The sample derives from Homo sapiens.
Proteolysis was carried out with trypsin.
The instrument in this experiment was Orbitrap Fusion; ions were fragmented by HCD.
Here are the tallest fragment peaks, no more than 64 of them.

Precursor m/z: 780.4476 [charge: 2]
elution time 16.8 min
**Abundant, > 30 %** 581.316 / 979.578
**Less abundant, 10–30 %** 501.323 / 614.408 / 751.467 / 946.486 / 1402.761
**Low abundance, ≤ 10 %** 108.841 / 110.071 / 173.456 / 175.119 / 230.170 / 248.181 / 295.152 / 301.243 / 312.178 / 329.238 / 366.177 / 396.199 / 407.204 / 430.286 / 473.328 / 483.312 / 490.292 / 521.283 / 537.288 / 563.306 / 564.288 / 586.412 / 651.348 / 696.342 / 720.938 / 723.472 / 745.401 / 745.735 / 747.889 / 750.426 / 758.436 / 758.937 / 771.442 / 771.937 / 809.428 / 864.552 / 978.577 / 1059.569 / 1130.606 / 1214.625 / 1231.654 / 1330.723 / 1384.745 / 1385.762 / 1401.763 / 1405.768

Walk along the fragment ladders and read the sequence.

A neutral mass of 1558.881 Da follows from the precursor at m/z 780.4476 with charge 2+.

y series, reading in from the C-terminus, initial value water plus a proton (19.018):
y1 175.119: +156.101 = R
y2 312.178: +137.059 = H
y? 581.316: +269.138 = a gap of unknown composition
y? 696.342: +115.026 = D
y? 809.428: +113.086 = L/I
y? 946.486: +137.058 = H
y? 1059.569: +113.083 = L/I
y? 1130.606: +71.037 = A
y? 1231.654: +101.048 = T
MH+ - last y ion: 328.23 = V with the terminal +229.16

We read the b series from the N-terminus, starting from a proton (1.007):
b1 329.238: +328.231 = V with the terminal +229.16
b2 430.286: +101.048 = T
b3 501.323: +71.037 = A
b4 614.408: +113.085 = L/I
b5 751.467: +137.059 = H
b6 864.552: +113.085 = L/I
b7 979.578: +115.026 = D
b? 1385.762: +406.184 = a gap of unknown composition
The whole peptide (MH+ - H2O) lies 156.12 above the last b ion, matching R

Combined: [TMT6plex]-VTALHLD[269.138]HR. These steps give only the mass of each gap. L stands for leucine or isoleucine, which have the same mass.

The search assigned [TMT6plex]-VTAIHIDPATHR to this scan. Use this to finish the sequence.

The gap of 269.138 is PAT, calculated 269.138.
The peptide's calculated mass is 1558.878 Da.

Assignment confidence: firm, 99%
Ion assignments: 110.071 Imm-H, 175.119 y(1), 230.170 whole tag, 295.152 y(2)-NH3, 301.243 a(1), 312.178 y(2), 329.238 b(1), 366.177 HID internal, 396.199 y(3)-NH3, 407.204 PATH internal, 430.286 b(2), 473.328 a(3), 483.312 b(3)-H2O, 490.292 b(7)++, 501.323 b(3), 521.283 y(9)-H2O++, 563.306 y(5)-H2O, 564.288 y(5)-NH3, 581.316 y(5), 586.412 a(4), 614.408 b(4), 696.342 y(6), 723.472 a(5), 751.467 b(5), 771.442 p-H2O++, 771.937 p-NH3++, 809.428 y(7), 864.552 b(6), 946.486 y(8), 979.578 b(7), 1059.569 y(9), 1130.606 y(10), 1214.625 y(11)-NH3, 1231.654 y(11), 1385.762 b(11)